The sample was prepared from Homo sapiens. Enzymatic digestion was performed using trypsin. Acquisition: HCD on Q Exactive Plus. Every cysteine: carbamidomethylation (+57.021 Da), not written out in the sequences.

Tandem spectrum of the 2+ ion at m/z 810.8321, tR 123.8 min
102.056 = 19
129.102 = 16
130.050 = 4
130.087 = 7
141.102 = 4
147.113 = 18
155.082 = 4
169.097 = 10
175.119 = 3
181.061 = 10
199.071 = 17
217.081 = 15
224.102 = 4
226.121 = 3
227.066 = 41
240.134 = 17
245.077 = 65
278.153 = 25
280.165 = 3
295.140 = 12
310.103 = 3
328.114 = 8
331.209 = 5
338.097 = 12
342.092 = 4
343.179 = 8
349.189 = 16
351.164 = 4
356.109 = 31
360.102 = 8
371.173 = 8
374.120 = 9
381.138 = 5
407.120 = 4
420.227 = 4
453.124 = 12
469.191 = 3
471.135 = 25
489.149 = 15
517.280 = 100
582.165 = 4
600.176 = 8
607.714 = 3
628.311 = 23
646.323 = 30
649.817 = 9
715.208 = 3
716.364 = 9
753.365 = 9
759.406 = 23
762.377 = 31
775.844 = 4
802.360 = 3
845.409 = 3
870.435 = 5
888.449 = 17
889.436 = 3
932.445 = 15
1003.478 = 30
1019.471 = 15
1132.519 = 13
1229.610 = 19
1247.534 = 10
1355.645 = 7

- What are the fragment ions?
  y1 +K = 147.113 | y2 +M = 278.153 | y3 +A = 349.189 | y4 +A = 420.227 | y5 +P = 517.280 | y6 +E = 646.323 | y7 +I = 759.406 | y8 +E = 888.449 | y9 +D = 1003.478 | y10 +E = 1132.519 | y11 +D = 1247.534 | b2 +ED = 245.077 | b3 +E = 374.120 | b4 +D = 489.149 | y1-H2O = 129.102 | y1-NH3 = 130.087 | y6-H2O = 628.311 | y8-H2O = 870.435 | b2-H2O = 227.066 | b3-H2O = 356.109 | b4-H2O = 471.135 | b5-H2O = 600.176 | b6-H2O = 715.208 | a1 = 102.056 | a2 = 217.081 | PA-CO internal = 141.102 | PA internal = 169.097 | PAA internal = 240.134 | DED-H2O internal = 342.092 | DED internal = 360.102 | PAAM internal = 371.173

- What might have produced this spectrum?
  * EDEDEDEIEPAAMK	0.99

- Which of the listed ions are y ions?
  y1, y2, y3, y4, y5, y6, y7, y8, y9, y10 and y11.